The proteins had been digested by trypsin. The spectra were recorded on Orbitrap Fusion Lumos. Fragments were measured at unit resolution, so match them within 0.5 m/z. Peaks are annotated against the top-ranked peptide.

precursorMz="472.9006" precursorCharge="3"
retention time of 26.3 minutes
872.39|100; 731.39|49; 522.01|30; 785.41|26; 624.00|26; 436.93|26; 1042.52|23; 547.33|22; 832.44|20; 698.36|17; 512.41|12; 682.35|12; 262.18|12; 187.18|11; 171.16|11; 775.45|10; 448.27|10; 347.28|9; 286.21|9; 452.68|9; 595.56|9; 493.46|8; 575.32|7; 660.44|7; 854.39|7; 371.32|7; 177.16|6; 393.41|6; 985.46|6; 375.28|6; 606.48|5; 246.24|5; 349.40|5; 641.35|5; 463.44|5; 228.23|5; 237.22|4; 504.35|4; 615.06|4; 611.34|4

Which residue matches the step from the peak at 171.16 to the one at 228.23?
The match is glycine (G): gap 57.07, residue mass 57.02.

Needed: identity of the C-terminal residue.
It is arginine (R).

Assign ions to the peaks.
mz,ion
512.41,y4
641.35,y5 +E
698.36,y6 +G
785.41,y7 +S
393.41,y7^2+
872.39,y8 +S
436.93,y8^2+
985.46,y9 +I
493.46,y9^2+
595.56,y11^2+ +FG
624.00,y12^2+ +G
171.16,b2 +AV
228.23,b3 +G
286.21,y2-H2O
854.39,y8-H2O
347.28,a4
522.01,y10^2+ or b11^2+
1042.52,y10 or b11

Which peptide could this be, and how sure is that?
AVGFGISSGEHAER 0.99

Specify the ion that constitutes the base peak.
m/z 872.39 corresponds to y8, i.e. the last 8 residues (SSGEHAER), charge 1+.

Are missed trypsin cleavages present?
No missed cleavages.

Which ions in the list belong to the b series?
b2 and b3.